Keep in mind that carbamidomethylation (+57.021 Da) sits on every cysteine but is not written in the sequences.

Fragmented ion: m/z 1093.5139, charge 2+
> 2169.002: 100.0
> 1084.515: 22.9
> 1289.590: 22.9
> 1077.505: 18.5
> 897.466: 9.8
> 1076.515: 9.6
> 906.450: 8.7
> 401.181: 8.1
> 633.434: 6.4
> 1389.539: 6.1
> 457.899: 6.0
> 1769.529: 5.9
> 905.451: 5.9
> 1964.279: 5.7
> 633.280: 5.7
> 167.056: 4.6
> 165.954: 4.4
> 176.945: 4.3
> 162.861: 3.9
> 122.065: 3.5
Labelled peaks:
905.451,y7
1077.505,y9
1289.590,y11
401.181,b3
897.466,b7
1084.515,precursor-18^2
ID: REDKPRDPDGDEWQSVTR
Conf.: 60%
Also possible: something unlisted - 40%
Neutral mass: 2185.013 Da

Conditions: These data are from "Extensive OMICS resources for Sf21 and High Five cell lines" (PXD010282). The study covers Spodoptera frugiperda and Trichoplusia ni. Conditions of this sample: strain: High Five; material: cells; extract: tryptic peptides, high pH reversed-phase prefractionated; method: MaxQuant Andromeda peak list, HCD FTMS. Proteins were subjected to digestion with trypsin. Peaks come from MaxQuant's processed lists, in which most multiply charged fragments are given as 1+.